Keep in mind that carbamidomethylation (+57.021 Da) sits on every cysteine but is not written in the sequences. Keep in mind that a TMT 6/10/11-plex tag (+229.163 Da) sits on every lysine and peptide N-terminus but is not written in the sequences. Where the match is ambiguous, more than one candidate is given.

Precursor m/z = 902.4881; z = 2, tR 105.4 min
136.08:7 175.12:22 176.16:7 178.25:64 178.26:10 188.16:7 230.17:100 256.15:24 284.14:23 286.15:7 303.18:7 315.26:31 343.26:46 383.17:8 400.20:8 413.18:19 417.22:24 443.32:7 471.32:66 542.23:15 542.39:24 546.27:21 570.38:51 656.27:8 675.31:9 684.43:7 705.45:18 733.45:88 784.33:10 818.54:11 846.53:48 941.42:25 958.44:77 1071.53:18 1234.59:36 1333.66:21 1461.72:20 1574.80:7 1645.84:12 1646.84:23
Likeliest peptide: LQVYIPWEENQR
Conf.: confident
Modified residues: only the fixed ones; Elemental formula: C80[13C]4H127N20[15N]O23; Error: +5.4 ppm; Matched intensity: 86%; Bond coverage: 10 of 11; Species: Desulfitobacterium hafniense; Order not shown by the fragments: P6-W7
Ion assignments: 136.08 (immonium Y); 175.12 (y1); 230.17 (cleaved tag); 256.15 (internal PW-CO); 284.14 (internal PW); 286.15 (y2-NH3); 303.18 (y2); 315.26 (a1); 343.26 (b1); 400.20 (y3-NH3); 413.18 (internal PWE); 417.22 (y3); 443.32 (a2); 471.32 (b2); 542.23 (internal PWEE); 542.39 (a3); 546.27 (y4); 570.38 (b3); 656.27 (internal PWEEN); 675.31 (y5); 705.45 (a4); 733.45 (b4); 784.33 (internal PWEENQ); 818.54 (a5); 846.53 (b5); 941.42 (y7-NH3); 958.44 (y7); 1071.53 (y8); 1234.59 (y9); 1333.66 (y10); 1461.72 (y11)

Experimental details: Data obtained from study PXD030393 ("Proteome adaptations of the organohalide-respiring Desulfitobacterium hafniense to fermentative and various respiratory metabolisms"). Taxonomy: Desulfitobacterium hafniense DCB-2. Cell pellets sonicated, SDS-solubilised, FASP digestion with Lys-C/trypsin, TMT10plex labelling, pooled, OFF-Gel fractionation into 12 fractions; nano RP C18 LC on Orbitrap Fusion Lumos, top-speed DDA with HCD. Sample details: strain: DCB-2; material: cells; extract: OFF-Gel peptide fraction; fraction: 02. Peptides were generated by digestion with trypsin. Data were collected with HCD fragmentation on Orbitrap Fusion Lumos.